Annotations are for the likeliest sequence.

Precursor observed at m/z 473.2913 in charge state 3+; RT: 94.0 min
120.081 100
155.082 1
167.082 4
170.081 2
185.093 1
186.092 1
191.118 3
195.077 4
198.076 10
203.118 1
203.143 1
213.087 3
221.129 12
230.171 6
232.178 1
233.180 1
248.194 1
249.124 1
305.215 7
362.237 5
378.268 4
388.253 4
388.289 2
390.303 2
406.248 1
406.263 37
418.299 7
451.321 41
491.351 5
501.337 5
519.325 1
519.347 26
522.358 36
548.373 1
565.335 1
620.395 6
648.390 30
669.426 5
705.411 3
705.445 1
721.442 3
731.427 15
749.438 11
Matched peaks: 451.321 is y1 +K(tmtpro), 522.358 is y2 +A, 669.426 is y3 +F, 406.263 is b1 +(tmtpro)-T, 519.347 is b2 +I, 648.390 is b3 +E, 749.438 is b4 +T, 501.337 is b2-H2O, 731.427 is b4-H2O, 378.268 is a1, 491.351 is a2, 620.395 is a3, 721.442 is a4, 221.129 is internal TF-CO, 249.124 is internal TF, 120.081 is immonium F, 305.215 is intact tag
Leading candidate: (tmtpro)-TIETFAK(tmtpro) (98%)
Modified residues: a TMTpro tag on the N-terminus and a TMTpro tag on K7; Elemental formula: C53[13C]14H110N10[15N]4O18; Precursor error: +3.3 ppm; Matched intensity: 83%; Cleavages seen: 6 of 6; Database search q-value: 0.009; Species: Rattus norvegicus; Measured neutral mass: 1416.852 Da

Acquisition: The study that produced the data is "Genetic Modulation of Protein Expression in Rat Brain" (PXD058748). The origin of the sample is Rattus norvegicus. Sample conditions: material: whole brain. Protein cleavage by trypsin. The instrument in this experiment was Orbitrap Fusion; ions were fragmented by HCD.